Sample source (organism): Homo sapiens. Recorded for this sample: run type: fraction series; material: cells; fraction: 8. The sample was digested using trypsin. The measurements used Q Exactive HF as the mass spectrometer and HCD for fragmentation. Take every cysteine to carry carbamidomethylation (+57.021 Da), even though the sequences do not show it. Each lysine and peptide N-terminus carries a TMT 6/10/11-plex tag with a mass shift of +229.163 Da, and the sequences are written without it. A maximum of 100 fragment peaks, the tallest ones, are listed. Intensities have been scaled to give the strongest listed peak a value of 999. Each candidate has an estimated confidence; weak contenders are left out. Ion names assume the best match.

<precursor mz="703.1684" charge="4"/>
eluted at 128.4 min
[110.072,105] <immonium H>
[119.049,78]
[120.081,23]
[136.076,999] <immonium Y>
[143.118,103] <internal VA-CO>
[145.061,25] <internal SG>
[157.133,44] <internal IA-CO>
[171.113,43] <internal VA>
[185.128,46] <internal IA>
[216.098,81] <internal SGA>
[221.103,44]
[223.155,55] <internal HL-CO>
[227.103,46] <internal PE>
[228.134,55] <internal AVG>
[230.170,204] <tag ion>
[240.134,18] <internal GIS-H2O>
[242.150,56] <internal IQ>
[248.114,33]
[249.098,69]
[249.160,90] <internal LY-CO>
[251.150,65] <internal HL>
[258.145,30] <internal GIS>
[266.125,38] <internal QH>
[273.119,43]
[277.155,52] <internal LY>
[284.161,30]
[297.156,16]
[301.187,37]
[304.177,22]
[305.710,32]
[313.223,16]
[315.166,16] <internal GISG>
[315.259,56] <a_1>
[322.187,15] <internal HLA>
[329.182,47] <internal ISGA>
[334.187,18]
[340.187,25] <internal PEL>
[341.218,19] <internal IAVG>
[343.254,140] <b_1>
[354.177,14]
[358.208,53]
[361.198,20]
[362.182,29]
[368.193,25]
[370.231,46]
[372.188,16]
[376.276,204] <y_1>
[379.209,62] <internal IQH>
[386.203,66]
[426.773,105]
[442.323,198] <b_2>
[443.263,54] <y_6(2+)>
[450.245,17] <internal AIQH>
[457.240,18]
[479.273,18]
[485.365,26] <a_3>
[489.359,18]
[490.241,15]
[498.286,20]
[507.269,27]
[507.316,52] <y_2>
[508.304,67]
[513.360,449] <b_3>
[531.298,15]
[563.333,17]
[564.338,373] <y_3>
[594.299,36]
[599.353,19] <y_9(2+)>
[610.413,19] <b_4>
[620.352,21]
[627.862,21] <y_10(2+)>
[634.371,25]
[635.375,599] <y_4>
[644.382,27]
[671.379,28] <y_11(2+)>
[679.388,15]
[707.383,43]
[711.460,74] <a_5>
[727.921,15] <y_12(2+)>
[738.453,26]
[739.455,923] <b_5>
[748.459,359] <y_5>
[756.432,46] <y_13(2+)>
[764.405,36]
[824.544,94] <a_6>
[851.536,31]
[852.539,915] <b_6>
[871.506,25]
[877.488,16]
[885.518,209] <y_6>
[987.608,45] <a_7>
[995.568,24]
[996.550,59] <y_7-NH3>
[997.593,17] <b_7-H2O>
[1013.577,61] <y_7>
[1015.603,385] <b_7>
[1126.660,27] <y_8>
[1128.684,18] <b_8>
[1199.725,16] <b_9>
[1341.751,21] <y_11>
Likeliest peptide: IVAPELYIAVGISGAIQHLAGMK
Certainty: 99%
Formula: C124[13C]8H219N29[15N]2O33S; Monoisotopic mass: 2808.6341 Da; Precursor mass error: +3.7 ppm; Share of listed intensity explained: 85%; Backbone bonds with an ion: 22 of 22; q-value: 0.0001; From protein: Electron transfer flavoprotein subunit alpha, mitochondrial (ETFA, P13804); Measured neutral mass: 2808.644 Da